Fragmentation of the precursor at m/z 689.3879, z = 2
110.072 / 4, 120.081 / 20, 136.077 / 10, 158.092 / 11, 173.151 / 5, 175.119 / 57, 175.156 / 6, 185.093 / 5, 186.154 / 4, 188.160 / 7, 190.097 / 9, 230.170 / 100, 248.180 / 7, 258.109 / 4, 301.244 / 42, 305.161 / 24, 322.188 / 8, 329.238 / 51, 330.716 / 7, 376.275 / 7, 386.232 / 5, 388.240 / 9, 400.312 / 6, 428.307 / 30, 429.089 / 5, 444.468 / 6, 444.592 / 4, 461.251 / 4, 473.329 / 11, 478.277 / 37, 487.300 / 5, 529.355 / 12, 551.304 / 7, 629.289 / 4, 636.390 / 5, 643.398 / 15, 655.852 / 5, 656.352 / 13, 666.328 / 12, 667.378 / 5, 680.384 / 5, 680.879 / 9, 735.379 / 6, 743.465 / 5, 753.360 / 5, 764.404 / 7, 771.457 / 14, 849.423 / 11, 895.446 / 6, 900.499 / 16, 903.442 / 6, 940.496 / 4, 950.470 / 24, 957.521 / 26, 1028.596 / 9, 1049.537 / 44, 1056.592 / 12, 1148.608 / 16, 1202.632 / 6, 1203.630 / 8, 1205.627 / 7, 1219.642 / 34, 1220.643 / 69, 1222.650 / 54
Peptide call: (+229.16)-VVTNQEGVFR
Estimated probability: 99%
Mods: a TMT 6/10/11-plex tag on the N-terminus
Formula: C58[13C]4H101N16[15N]O18
Calculated monoisotopic mass: 1376.7615 Da
Precursor error: -0.2 ppm
Intensity explained: 61%
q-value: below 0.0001
Protein's organism: Rattus norvegicus
Precursor neutral mass: 1376.761 Da
What each peak is:
110.072 / 4 [?], 120.081 / 20 [imm. F], 136.077 / 10 [?], 158.092 / 11 [y1-NH3], 173.151 / 5 [?], 175.119 / 57 [y1], 175.156 / 6 [?], 185.093 / 5 [?], 186.154 / 4 [?], 188.160 / 7 [?], 190.097 / 9 [?], 230.170 / 100 [cleaved tag], 248.180 / 7 [?], 258.109 / 4 [int(QE)], 301.244 / 42 [a1], 305.161 / 24 [y2-NH3], 322.188 / 8 [y2], 329.238 / 51 [b1], 330.716 / 7 [?], 376.275 / 7 [?], 386.232 / 5 [?], 388.240 / 9 [?], 400.312 / 6 [a2], 428.307 / 30 [b2], 429.089 / 5 [?], 444.468 / 6 [?], 444.592 / 4 [?], 461.251 / 4 [y4-NH3], 473.329 / 11 [?], 478.277 / 37 [y4], 487.300 / 5 [?], 529.355 / 12 [b3], 551.304 / 7 [?], 629.289 / 4 [?], 636.390 / 5 [?], 643.398 / 15 [b4], 655.852 / 5 [?], 656.352 / 13 [?], 666.328 / 12 [?], 667.378 / 5 [?], 680.384 / 5 [precursor-H2O 2+], 680.879 / 9 [precursor-NH3 2+], 735.379 / 6 [y6], 743.465 / 5 [a5], 753.360 / 5 [?], 764.404 / 7 [?], 771.457 / 14 [b5], 849.423 / 11 [y7], 895.446 / 6 [?], 900.499 / 16 [b6], 903.442 / 6 [?], 940.496 / 4 [b7-NH3], 950.470 / 24 [y8], 957.521 / 26 [b7], 1028.596 / 9 [a8], 1049.537 / 44 [y9], 1056.592 / 12 [b8], 1148.608 / 16 [?], 1202.632 / 6 [?], 1203.630 / 8 [?], 1205.627 / 7 [?], 1219.642 / 34 [?], 1220.643 / 69 [?], 1222.650 / 54 [?]

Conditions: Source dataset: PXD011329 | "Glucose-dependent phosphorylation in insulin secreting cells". This sample is of Rattus norvegicus origin. Recorded for this sample: strain: INS-1E; material: cell lysate; medium: Krebs-Ringer bicarbonate HEPES buffer; multiplexed conditions: high glucose 16.7 mM and low glucose 2.5 mM at 5, 30 and 60 min. Protein cleavage by trypsin. The instrument used was LTQ Orbitrap Elite.